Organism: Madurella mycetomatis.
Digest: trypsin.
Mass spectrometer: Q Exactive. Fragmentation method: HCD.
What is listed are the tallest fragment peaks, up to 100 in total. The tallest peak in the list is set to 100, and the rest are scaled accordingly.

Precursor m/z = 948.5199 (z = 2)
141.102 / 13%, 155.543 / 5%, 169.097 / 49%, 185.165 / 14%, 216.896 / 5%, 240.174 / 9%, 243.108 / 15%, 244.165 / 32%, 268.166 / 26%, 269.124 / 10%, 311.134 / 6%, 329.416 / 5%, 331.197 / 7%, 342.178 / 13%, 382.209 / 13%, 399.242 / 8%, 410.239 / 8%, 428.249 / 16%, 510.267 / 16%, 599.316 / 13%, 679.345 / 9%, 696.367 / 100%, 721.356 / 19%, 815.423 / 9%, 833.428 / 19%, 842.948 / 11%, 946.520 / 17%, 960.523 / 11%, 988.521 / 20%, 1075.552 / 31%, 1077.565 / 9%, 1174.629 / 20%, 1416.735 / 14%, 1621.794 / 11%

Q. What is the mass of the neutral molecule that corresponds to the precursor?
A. 1895.025 Da, found by subtracting 1.00728 from the m/z and multiplying the difference by 2.

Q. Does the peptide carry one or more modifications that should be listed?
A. The answer is no.

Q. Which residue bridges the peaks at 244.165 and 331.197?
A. For a gap of 87.032, the match is serine (S), with residue mass 87.032.

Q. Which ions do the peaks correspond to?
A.
244.17  y_2
331.20  y_3
428.25  y_4
599.32  y_6
696.37  y_7
833.43  y_8
946.52  y_9
1075.55  y_10
1174.63  y_11
1416.74  y_13
410.24  y_4-H2O
679.35  y_7-NH3
815.42  y_8-H2O
185.17  a_2
141.10  internal PA-CO
169.10  internal PA
243.11  internal NQ
268.17  internal VPA
269.12  internal PGN
342.18  internal VNQ
382.21  internal PAVN
510.27  internal PAVNQ

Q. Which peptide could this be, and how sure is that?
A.
  IVPAVNQVELHPGNPSPK	99%

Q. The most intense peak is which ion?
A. m/z 696.367 is assigned as y_7, that is, the last 7 residues (PGNPSPK), charge 1+.

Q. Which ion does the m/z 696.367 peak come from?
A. The peak at m/z 696.367 is assigned to y_7, which represents the last 7 residues (PGNPSPK), charge 1+.